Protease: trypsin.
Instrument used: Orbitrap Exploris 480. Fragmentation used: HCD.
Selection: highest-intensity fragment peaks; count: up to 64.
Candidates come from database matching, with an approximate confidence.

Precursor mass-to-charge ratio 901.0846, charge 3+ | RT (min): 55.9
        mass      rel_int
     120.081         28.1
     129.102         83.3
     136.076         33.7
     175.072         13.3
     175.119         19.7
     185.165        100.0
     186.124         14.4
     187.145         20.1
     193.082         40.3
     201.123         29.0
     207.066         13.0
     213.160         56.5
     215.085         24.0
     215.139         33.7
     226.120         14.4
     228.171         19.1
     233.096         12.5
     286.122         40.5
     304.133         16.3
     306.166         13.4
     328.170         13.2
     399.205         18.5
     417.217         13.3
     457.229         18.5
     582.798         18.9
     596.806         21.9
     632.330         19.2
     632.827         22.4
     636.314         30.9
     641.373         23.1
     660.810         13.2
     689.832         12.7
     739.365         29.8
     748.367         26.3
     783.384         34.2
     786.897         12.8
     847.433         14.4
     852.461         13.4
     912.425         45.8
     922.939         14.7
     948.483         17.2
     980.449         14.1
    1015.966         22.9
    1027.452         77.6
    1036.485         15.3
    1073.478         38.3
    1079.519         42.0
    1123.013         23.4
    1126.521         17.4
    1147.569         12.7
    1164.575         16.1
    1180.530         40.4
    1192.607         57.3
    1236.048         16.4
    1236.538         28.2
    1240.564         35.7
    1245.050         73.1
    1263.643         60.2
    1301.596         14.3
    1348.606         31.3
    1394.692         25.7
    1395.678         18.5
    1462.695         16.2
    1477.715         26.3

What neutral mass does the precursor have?
In daltons, 2700.232, from (m/z − 1.00728) × 3.

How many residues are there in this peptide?
23 amino acid residues.

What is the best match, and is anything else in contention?
1. VLEDVDADRDGYINVDEFSTLC(+57.02)R, 99%

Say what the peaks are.
m/z 185.165: a2+
m/z 1027.452: y8+
m/z 1245.050: y21++
m/z 213.160: b2+
m/z 912.425: y7+
m/z 1180.530: y20++
m/z 1073.478: y18++
m/z 1240.564: y10+
m/z 783.384: y6+
m/z 215.139: internal TL
m/z 136.076: Imm-Y
m/z 1348.606: b12+
m/z 636.314: y5+
m/z 1236.538: y21-NH3++
m/z 120.081: Imm-F
m/z 1123.013: y19++
m/z 1015.966: y17++
m/z 187.145: internal TL-CO
m/z 175.119: y1+
m/z 457.229: b4+
m/z 1126.521: y9+
m/z 1236.048: y21-H2O++
m/z 922.939: y15++
m/z 1301.596: y22++
m/z 980.449: y16++
Another precursor seems to contribute: VKFSQQETMLAMTLSS, 2+, precursor 900.95. Ions: y2+ 193.082, b2+ 228.171, y3+ 306.166, b7+ 847.433, b8+ 948.483, b9+ 1079.519, b10+ 1192.607, b11+ 1263.643, b12+ 1394.692